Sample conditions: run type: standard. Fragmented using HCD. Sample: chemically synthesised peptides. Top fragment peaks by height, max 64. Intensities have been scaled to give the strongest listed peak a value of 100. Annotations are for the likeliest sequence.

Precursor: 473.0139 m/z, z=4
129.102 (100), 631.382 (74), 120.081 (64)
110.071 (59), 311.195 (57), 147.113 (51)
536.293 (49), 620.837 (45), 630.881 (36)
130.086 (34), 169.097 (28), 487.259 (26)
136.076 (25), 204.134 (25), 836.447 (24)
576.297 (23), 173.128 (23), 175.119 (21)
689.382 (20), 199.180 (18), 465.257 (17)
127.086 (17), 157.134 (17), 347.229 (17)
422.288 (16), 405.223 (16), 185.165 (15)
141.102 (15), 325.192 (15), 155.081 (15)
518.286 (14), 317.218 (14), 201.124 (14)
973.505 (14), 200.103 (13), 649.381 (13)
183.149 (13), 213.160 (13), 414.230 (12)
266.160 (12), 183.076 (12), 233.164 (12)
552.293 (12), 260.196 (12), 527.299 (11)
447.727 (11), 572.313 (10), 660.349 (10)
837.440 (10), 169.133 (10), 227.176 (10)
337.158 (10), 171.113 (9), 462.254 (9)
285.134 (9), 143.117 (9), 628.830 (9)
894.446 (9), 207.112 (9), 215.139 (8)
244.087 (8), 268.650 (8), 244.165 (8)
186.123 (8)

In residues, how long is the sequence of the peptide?
17 amino acid residues.

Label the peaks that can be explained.
147.11 (y1) | 260.20 (y2) | 347.23 (y3) | 462.25 (y4) | 576.30 (y5) | 689.38 (y6) | 836.45 (y7) | 973.51 (y8) | 487.26 (y8++) | 572.31 (y10++) | 620.84 (y11++) | 414.23 (y11+++) | 200.10 (b2) | 337.16 (b3) | 465.26 (b4) | 536.29 (b5) | 268.65 (b5++) | 649.38 (b6) | 325.19 (b6++) | 527.30 (b10++) | 129.10 (y1-H2O) | 130.09 (y1-NH3) | 183.08 (b2-NH3) | 518.29 (b5-H2O) | 141.10 (internal PA-CO) | 143.12 (internal AV-CO) | 169.10 (internal PA) | 171.11 (internal AV) | 173.13 (internal SL-CO) | 201.12 (internal SL) | 266.16 (internal HK) | 285.13 (internal HF) | 405.22 (internal PAVH) | 552.29 (internal PAVHF) | 110.07 (imm. H) | 120.08 (imm. F)

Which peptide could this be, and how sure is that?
{"AQHKAIPAVHFINDSLK": "99%"}

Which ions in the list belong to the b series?
b2, b3, b4, b5, b6 and b10.

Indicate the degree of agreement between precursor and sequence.
A theoretical m/z of 473.0153 puts the error at -2.9 ppm.

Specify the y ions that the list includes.
y1, y2, y3, y4, y5, y6, y7, y8, y10 and y11.

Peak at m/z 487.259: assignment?
m/z 487.259 is labelled y8++, which refers to the last 8 residues (HFINDSLK), charge 2+.